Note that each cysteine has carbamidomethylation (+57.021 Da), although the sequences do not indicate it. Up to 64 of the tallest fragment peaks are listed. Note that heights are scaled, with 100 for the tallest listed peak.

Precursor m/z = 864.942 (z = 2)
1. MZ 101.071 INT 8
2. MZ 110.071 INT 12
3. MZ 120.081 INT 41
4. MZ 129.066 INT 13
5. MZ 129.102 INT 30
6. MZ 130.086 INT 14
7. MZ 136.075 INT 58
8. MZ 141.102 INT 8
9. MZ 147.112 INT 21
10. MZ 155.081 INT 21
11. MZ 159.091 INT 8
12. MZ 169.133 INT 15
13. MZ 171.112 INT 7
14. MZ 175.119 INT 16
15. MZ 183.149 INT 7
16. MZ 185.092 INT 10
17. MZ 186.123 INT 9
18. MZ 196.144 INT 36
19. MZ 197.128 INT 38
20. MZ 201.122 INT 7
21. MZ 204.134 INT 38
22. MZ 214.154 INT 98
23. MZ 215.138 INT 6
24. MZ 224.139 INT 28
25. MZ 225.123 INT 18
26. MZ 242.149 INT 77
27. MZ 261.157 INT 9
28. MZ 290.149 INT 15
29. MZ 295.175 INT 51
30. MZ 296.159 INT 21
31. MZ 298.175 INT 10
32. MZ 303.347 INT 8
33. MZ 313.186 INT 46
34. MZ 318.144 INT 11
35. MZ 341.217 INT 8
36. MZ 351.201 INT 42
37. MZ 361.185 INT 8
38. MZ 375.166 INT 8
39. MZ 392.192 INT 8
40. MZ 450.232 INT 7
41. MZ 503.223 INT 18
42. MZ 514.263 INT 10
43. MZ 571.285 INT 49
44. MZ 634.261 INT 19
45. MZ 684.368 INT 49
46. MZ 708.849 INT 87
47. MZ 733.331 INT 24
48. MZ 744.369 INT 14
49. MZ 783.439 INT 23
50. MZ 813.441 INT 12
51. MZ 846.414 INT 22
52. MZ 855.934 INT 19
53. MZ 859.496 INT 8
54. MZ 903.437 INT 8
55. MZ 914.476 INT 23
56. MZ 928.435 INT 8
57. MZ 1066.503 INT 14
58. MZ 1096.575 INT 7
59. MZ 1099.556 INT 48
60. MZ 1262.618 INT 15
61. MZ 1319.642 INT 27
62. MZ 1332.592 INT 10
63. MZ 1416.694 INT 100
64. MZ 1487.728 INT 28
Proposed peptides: {"QIAPGYGQMVLGYFGK": 0.99}
Elemental formula: C81H121N19O21S
Calculated mass: 1727.8705 Da
Matched intensity: 77%
Bonds covered: 13 of 15
Measured neutral mass: 1727.869 Da
Order not shown by the fragments: Q1-I2, G7-Q8
Ions assigned: 1416.69 y13; 214.15 a2; 708.85 y13^2+; 242.15 b2; 136.08 Y immonium; 295.18 b3-H2O; 684.37 y6; 571.29 y5; 1099.56 y10; 313.19 b3; 351.20 y3; 120.08 F immonium; 204.13 y2; 129.10 y1-H2O; 224.14 b2-H2O; 1487.73 y14; 1319.64 y12; 783.44 y7; 914.48 y8; 147.11 y1; 296.16 b3-NH3; 155.08 PG internal; 855.93 precursor-H2O^2+; 634.26 PGYGQM internal; 225.12 b2-NH3; 503.22 PGYGQ internal; 1262.62 y11; 130.09 y1-NH3; 744.37 y14^2+; 318.14 PGY internal; 514.26 y4; 186.12 y2-H2O; 101.07 a1; 375.17 PGYG internal; 928.44 b9-H2O; 450.23 b5-NH3; 171.11 LG internal

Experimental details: Conditions of this sample: organism: microbial mat metagenome (Epsilon- and Gammaproteobacteria); material: filamentous microbial biofilm; setting: shallow-water marine gas vent, about 3 m depth; extract: total protein, Laemmli buffer and urea, in-gel trypsin digest; method: label-free nanoLC-MS/MS, C18, Q Exactive HF, data-dependent acquisition. The digest was prepared with trypsin.